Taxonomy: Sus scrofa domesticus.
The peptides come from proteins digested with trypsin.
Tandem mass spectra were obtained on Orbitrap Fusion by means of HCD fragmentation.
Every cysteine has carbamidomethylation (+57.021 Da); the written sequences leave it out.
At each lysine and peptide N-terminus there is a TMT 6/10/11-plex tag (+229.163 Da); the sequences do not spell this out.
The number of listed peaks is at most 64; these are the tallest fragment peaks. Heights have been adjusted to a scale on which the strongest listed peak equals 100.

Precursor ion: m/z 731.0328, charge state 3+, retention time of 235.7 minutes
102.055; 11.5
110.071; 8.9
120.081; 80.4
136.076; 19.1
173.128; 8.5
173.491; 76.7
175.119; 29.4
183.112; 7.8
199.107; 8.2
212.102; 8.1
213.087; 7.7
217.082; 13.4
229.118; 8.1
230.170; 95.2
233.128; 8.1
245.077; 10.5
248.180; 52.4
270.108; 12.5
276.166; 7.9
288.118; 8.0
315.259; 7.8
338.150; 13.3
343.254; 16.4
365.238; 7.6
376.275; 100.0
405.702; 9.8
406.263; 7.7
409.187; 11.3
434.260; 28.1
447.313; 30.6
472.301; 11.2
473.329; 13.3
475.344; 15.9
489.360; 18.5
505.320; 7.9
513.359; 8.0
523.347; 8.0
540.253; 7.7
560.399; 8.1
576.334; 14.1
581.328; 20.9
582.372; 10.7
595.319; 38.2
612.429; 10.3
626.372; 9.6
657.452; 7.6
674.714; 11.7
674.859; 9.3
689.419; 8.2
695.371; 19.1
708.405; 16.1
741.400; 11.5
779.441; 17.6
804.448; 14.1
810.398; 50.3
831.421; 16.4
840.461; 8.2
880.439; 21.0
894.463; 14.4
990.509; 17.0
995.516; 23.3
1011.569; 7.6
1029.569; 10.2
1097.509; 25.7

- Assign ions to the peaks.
  intact tag (230.17); immonium F (120.08); b5 (810.40); y5 (595.32); y1 (175.12); b2 (434.26); b8 (1097.51); y9 (995.52); b3 (581.33); immonium Y (136.08); b4 (695.37); y7 (779.44); y6 (708.41); y8 (894.46); internal DAT-H2O (270.11); internal FFN (409.19); internal DAT (288.12); y2 (276.17); a2 (406.26)

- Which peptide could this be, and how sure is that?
  GFFNDATDVTDALGYVTR
ID confidence: near certain